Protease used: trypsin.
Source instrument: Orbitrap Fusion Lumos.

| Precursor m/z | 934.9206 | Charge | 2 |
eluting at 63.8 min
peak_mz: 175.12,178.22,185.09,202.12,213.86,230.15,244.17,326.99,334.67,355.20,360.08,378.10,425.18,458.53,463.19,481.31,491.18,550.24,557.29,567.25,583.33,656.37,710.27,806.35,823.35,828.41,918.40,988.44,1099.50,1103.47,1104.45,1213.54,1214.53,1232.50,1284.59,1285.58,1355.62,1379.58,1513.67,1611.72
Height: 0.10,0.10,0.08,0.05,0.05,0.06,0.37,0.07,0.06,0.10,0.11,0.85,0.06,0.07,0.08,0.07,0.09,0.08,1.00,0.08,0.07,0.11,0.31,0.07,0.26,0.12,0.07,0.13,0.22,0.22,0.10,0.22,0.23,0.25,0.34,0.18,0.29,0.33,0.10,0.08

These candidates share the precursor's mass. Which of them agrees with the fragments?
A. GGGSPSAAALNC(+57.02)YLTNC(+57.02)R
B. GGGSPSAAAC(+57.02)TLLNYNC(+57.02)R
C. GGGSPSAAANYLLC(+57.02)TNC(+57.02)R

Best fit: C

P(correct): 99%
Annotation:
175.12 → y1
425.18 → b6-18
550.24 → y4
567.25 → b8-18
710.27 → y5
823.35 → y6
1099.50 → y8
1213.54 → y9
1284.59 → y10
1355.62 → y11
1513.67 → y13
Probably mixed in: DDM(+15.99)IFEDC(+57.02)GDVPSEPK (2+, m/z 935.38): y2 244.17, b3 378.10, b4 491.18, y5 557.29, y9 988.44, y10 1103.47, y11 1232.50, y12 1379.58